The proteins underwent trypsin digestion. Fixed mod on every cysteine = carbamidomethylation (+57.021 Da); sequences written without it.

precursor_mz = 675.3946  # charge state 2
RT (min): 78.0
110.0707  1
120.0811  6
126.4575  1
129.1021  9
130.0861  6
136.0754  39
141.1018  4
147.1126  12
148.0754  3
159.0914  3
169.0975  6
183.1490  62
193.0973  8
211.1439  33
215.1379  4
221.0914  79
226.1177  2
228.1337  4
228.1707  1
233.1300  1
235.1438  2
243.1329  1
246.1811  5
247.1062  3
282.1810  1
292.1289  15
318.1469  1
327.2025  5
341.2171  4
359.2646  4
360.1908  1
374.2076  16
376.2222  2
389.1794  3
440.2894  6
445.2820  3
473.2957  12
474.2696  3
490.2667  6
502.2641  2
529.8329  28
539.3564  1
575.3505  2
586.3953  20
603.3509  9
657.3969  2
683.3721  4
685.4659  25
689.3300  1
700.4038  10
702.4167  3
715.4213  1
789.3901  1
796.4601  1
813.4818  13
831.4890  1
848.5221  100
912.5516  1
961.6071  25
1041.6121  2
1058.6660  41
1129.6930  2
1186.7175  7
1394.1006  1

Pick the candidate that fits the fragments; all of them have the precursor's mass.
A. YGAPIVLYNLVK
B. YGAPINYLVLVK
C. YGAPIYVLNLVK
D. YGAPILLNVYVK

The answer is C. How many b and y ions does each candidate match? 13 for A, 13 for B, 15 for C and 12 for D.

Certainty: confident
Fragment assignments:
ion	m/z
y1	147.1126
y2	246.1811
y3	359.2646
y5	586.3953
y6	685.4659
y7	848.5221
y8	961.6071
y9	1058.6660
y9^2	529.8329
y10	1129.6930
y11	1186.7175
b2	221.0914
b3	292.1289
b4	389.1794
b5	502.2641
y1-H2O	129.1021
y1-NH3	130.0861
y2-H2O	228.1707
y7-NH3	831.4890
a2	193.0973
a5	474.2696
internal AP-CO	141.1018
internal AP	169.0975
internal PI-CO	183.1490
internal PI	211.1439
internal GAP	226.1177
internal LN	228.1337
internal API	282.1810
internal VLN	327.2025
internal LNL	341.2171
internal PIY	374.2076
internal IYV	376.2222
internal VLNL	440.2894
internal YVLN	490.2667
internal PIYVLN	700.4038
immonium Y	136.0754